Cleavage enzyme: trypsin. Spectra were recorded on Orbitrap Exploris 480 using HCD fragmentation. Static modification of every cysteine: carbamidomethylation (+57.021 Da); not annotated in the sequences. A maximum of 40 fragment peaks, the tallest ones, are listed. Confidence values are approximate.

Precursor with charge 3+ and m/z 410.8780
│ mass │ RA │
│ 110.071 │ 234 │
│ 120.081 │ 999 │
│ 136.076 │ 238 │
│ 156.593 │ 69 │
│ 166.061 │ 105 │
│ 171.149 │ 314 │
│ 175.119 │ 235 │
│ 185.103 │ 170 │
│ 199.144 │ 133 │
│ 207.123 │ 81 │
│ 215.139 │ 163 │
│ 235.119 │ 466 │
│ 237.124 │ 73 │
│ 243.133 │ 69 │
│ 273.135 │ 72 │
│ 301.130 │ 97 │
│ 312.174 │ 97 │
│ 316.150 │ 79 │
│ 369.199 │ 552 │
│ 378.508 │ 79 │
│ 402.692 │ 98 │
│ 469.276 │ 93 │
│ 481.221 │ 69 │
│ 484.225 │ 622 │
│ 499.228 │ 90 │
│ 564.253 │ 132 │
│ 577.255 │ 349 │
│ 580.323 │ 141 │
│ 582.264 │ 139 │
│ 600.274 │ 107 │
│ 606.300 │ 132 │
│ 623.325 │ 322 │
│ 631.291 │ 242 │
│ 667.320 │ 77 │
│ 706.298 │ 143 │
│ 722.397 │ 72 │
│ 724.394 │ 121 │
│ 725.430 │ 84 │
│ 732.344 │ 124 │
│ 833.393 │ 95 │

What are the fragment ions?
H immonium at 110.071 | Y immonium at 136.076 | a2 at 171.149 | y1 at 175.119 | b2 at 199.144 | y7(2+) at 402.692 | y6 at 667.320 | b7 at 722.397

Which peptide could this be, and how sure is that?
1. VVVEHGTYGNR 0.99

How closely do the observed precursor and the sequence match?
Calculation gives m/z 410.8790, hence an error of -2.5 ppm.

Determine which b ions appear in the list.
b2 and b7.

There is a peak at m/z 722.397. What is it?
m/z 722.397 is assigned as b7, that is, the first 7 residues (VVVEHGT), charge 1+.

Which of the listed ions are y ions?
y1, y6 and y7.